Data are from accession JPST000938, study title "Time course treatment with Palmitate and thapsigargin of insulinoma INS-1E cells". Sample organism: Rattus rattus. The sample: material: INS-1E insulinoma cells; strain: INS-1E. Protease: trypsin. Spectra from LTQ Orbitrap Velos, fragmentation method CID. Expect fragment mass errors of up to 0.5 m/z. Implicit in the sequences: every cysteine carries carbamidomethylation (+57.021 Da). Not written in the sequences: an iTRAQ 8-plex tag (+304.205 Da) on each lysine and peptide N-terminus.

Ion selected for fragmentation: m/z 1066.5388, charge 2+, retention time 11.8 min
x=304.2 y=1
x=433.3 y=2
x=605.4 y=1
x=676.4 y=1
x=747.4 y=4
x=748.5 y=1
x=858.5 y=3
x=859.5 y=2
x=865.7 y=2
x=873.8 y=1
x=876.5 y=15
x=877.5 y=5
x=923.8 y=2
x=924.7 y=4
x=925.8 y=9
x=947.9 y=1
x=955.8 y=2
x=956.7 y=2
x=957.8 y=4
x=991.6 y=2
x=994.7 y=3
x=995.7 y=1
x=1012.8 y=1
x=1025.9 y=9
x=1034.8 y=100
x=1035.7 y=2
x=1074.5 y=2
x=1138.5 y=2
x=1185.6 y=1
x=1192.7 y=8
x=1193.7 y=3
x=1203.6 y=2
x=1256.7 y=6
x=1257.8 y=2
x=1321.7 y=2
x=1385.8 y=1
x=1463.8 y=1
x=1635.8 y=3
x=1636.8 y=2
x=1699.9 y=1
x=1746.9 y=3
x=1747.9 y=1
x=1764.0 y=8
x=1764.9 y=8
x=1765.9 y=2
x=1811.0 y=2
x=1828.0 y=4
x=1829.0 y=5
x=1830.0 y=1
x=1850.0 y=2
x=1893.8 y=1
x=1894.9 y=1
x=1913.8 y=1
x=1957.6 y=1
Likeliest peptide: QKEM[Oxidation]DEAATAEER [very strong, 99%]
Modified residues: oxidation on M4; Formula: C73[13C]14H146N24[15N]2O33S; Calculated mass: 2131.0677 Da; Mass error: -2.2 ppm; Share of listed intensity explained: 20%; Cleavages seen: 5 of 12
Annotated peaks:
mz,ion
304.2,y2
747.4,y7
876.5,y8
865.7,b2
994.7,b3
1256.7,b5
1385.8,b6
1829.0,b11
858.5,y8-H2O
1811.0,b11-H2O
748.5,y7 13C
877.5,y8 13C
995.7,b3 13C
1257.8,b5 13C
1830.0,b11 13C